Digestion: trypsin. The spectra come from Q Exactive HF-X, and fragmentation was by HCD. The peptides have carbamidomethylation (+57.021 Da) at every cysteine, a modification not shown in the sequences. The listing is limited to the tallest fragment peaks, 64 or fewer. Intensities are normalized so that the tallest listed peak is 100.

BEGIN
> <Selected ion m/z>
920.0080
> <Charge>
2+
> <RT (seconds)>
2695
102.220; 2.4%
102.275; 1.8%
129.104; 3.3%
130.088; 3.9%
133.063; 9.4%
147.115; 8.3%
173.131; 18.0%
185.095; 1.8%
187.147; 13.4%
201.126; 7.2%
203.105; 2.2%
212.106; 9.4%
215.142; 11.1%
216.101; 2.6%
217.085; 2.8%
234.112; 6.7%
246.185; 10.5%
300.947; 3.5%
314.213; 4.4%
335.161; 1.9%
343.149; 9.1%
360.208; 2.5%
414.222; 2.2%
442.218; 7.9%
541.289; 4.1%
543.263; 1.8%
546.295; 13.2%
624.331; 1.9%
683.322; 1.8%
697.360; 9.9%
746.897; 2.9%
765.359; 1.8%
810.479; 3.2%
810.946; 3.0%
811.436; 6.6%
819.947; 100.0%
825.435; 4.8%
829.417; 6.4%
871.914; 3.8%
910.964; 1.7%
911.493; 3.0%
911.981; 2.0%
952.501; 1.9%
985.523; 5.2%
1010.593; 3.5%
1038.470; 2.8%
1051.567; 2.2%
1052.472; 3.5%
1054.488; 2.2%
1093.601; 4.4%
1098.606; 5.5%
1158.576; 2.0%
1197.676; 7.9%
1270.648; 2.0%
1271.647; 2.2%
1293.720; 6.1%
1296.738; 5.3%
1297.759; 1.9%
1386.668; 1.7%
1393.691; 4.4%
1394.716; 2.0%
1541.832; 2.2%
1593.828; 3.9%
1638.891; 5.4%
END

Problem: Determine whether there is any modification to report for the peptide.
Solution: Modifications to report: none.

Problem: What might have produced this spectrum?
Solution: SIPNMVVIRPADGNEVK
Match confidence: secure, 99%

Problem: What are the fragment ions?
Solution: 129.104 y1-H2O+; 130.088 y1-NH3+; 147.115 y1+; 173.131 a2+; 201.126 b2+; 212.106 int(PN); 246.185 y2+; 343.149 int(PNM); 442.218 int(PNMV); 541.289 y10-NH3++; 543.263 b5+; 546.295 y5+; 624.331 b6-H2O+; 810.946 y15-H2O++; 811.436 y15-NH3++; 819.947 y15++; 829.417 y8+; 911.493 precursor-NH3++; 985.523 y9+; 1010.593 b9+; 1098.606 y10+; 1197.676 y11+; 1293.720 b12+; 1296.738 y12+; 1541.832 y14+; 1593.828 b15+; 1638.891 y15+

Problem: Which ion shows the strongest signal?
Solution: Ion y15++ is the peak at m/z 819.947: the last 15 residues (PNMVVIRPADGNEVK), charge 2+.

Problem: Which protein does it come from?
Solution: Transketolase (tkt, A0A1D2K664, Brochothrix thermosphacta), residues 483 to 499.

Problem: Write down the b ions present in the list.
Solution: b2, b5, b9, b12 and b15.